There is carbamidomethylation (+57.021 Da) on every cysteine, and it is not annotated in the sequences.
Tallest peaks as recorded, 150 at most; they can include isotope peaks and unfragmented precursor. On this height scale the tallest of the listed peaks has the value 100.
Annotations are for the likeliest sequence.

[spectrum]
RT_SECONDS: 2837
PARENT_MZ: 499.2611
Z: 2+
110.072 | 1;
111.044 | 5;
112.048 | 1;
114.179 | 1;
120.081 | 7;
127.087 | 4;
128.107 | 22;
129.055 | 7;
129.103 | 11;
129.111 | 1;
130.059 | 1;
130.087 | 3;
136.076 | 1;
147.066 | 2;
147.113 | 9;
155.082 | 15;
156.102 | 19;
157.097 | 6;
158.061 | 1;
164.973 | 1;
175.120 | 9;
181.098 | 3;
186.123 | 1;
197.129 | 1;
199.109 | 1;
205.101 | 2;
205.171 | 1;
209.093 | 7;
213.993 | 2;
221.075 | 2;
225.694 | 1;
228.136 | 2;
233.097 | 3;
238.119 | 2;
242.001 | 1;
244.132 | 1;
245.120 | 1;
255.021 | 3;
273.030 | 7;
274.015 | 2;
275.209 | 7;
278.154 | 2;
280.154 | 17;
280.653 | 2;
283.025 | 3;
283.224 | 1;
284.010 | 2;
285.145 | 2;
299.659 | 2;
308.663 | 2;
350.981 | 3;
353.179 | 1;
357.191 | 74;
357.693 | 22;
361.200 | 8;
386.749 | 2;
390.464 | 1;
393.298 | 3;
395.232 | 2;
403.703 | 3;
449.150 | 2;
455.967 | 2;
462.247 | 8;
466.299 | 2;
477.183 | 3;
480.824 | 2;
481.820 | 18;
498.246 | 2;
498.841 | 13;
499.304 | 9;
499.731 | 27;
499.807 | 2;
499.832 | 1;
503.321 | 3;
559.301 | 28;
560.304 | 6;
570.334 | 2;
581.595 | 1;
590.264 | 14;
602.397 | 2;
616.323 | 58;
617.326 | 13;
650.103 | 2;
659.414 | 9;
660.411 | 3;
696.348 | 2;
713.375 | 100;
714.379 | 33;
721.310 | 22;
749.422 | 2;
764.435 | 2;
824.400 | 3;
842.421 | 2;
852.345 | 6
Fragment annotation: 175.120 [y1 +R], 361.200 [y2 +W], 462.247 [y3 +T], 559.301 [y4 +P], 280.154 [y4²⁺], 616.323 [y5 +G], 308.663 [y5²⁺], 713.375 [y6 +P], 357.191 [y6²⁺], 842.421 [y7 +E], 156.102 [b1 +[+42.0106]-L], 285.145 [b2 +E], 299.659 [y5-H2O²⁺], 696.348 [y6-NH3], 824.400 [y7-H2O], 128.107 [a1], 127.087 [internal PG-CO], 155.082 [internal PG], 181.098 [internal PT-H2O], 199.109 [internal PT], 129.111 [a1+i], 280.653 [y4²⁺+i], 357.693 [y6²⁺+i], 560.304 [y4+i], 617.326 [y5+i], 714.379 [y6+i]
Assignment: [+42.0106]-LEPGPTWR (0.99)
Monoisotopic mass: 996.5029 Da | Mass error: +4.8 ppm | Explained intensity: 62% | Protein's organism: Homo sapiens

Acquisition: This sample is of Homo sapiens origin. Fragmentation | HCD.